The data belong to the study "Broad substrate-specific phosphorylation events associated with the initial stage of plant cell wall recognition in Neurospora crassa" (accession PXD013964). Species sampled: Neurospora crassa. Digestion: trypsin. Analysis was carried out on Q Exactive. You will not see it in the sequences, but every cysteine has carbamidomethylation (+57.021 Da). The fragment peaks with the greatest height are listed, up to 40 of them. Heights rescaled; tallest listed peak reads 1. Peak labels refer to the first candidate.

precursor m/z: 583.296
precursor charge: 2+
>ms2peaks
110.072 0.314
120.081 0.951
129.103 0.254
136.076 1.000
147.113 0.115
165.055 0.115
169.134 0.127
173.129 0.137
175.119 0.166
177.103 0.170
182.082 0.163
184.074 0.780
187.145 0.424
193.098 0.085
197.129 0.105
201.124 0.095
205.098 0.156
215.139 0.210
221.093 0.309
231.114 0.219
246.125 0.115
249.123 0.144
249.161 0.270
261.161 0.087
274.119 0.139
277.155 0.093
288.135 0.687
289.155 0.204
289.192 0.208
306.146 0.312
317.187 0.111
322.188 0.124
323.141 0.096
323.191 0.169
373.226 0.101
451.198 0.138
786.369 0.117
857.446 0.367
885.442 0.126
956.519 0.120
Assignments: 136.076 (imm(Y)) | 857.446 (a7) | 182.082 (y1) | 274.119 (b2) | 885.442 (b7) | 786.369 (b6) | 246.125 (a2)
Peptide call: SWVRPCVVY
ID confidence: favoured, 70%
Other possibilities: other - outside chance, 30%